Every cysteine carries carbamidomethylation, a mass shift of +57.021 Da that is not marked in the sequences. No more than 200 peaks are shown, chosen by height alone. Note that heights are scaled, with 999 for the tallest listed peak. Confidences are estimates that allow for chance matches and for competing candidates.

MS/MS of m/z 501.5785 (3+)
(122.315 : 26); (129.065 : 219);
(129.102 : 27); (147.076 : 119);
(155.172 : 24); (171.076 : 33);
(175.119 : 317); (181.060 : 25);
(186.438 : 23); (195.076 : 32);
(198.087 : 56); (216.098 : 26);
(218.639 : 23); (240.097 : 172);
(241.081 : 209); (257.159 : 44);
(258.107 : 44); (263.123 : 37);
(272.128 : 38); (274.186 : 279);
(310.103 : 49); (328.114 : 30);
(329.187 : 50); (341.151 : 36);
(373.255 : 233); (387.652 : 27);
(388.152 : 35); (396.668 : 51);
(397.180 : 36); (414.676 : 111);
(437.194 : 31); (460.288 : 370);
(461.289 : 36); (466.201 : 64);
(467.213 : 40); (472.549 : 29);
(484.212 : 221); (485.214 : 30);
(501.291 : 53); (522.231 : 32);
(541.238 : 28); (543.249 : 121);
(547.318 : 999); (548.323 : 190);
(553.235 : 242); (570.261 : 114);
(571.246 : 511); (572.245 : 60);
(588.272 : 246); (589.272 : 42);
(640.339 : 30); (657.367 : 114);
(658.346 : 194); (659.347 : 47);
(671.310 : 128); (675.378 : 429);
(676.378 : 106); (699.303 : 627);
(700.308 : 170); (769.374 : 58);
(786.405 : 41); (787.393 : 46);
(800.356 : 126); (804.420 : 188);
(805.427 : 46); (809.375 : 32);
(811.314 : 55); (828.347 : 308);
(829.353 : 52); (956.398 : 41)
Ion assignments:
175.119 → y1 +R
274.186 → y2 +V
373.255 → y3 +V
460.288 → y4 +S
547.318 → y5 +S
675.378 → y6 +Q
804.420 → y7 +E
397.180 → b3 +[Gln->pyro-Glu]-QRE
484.212 → b4 +S
571.246 → b5 +S
699.303 → b6 +Q
828.347 → b7 +E
414.676 → b7^2+
956.398 → b8 +Q
257.159 → y2-NH3
657.367 → y6-H2O
658.346 → y6-NH3
329.187 → y6-H2O^2+
786.405 → y7-H2O
787.393 → y7-NH3
466.201 → b4-H2O
553.235 → b5-H2O
341.151 → b6-H2O^2+
811.314 → b7-NH3
543.249 → a5
671.310 → a6
800.356 → a7
198.087 → int(SQ-H2O)
216.098 → int(SQ)
240.097 → int(QE-H2O)
258.107 → int(QE)
461.289 → y4 isotope
485.214 → b4 isotope
548.323 → y5 isotope
572.245 → b5 isotope
659.347 → y6-NH3 isotope
676.378 → y6 isotope
700.308 → b6 isotope
805.427 → y7 isotope
829.353 → b7 isotope
Putative peptide: [Gln->pyro-Glu]-QRESSQEQSSVVR
P(correct): 99%
Runners-up: -
Formula: C59H99N21O25; Mass error: +1.0 ppm; Explained intensity: 80%; Bonds covered: 10 of 12; Organism: Homo sapiens; Measured neutral mass: 1501.714 Da

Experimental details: Sample organism: Homo sapiens. Peptides were generated by digestion with trypsin. MS2 fragmentation method: HCD.